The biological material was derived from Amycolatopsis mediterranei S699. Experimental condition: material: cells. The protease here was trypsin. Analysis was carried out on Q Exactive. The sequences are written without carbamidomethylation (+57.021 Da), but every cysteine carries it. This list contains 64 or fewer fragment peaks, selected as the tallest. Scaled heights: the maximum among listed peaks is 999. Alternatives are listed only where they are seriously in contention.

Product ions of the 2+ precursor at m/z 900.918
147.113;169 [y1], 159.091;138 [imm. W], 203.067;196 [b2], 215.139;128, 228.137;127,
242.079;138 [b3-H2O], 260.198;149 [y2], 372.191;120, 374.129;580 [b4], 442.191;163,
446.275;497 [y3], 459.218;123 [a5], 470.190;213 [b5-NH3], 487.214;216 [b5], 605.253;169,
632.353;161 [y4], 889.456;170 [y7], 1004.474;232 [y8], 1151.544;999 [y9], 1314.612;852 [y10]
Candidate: DSGNLYFDEGAWWLK 99%
Modifications: none; Chemical formula: C85H113N19O25; Calculated monoisotopic mass: 1799.8155 Da; Bond coverage: 10 of 14; Organism: Amycolatopsis mediterranei; Observed mass: 1799.821 Da; Residues whose order the peaks leave open: D1-S2, G3-N4, E9-A11